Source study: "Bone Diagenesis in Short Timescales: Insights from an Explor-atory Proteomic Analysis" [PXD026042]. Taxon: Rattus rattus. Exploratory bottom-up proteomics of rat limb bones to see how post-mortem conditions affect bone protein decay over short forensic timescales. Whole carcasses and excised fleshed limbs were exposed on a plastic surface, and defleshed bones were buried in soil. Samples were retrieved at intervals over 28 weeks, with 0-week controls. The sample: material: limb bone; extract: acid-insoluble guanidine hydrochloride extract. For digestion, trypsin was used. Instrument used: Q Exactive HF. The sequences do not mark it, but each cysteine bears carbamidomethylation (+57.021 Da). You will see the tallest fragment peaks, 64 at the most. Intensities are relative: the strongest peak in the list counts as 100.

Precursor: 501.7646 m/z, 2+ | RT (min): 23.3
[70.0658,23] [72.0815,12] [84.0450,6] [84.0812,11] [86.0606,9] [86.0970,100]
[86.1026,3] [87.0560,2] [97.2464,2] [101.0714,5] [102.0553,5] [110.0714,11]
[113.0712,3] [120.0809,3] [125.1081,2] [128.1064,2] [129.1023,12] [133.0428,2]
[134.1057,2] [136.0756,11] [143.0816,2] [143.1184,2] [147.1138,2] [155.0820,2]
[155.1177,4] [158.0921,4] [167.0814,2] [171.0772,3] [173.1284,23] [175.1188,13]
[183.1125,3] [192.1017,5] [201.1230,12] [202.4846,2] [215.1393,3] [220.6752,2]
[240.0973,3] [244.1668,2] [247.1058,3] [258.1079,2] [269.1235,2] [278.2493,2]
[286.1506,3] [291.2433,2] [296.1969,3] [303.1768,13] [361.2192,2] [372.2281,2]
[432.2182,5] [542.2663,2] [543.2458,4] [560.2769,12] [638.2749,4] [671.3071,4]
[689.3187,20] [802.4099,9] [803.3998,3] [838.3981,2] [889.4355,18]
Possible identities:
  LSLEQEQR | 0.99
Formula: C41H71N13O16 | Monoisotopic mass: 1001.5142 Da | Precursor error: +0.5 ppm | Cleavages seen: 7 of 7 | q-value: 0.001 | Observed mass: 1001.515 Da | Residues the ladder does not order: none
Fragment assignments: 84.05 immonium E-H2O, 86.10 immonium L/I, 101.07 immonium Q, 102.06 immonium E, 158.09 y1-NH3, 173.13 a2, 175.12 y1, 183.11 b2-H2O, 201.12 b2, 240.10 EQ-H2O internal, 258.11 EQ internal, 286.15 y2-NH3, 296.20 b3-H2O, 303.18 y2, 432.22 y3, 542.27 y4-H2O, 543.25 y4-NH3, 560.28 y4, 671.31 y5-H2O, 689.32 y5, 802.41 y6, 889.44 y7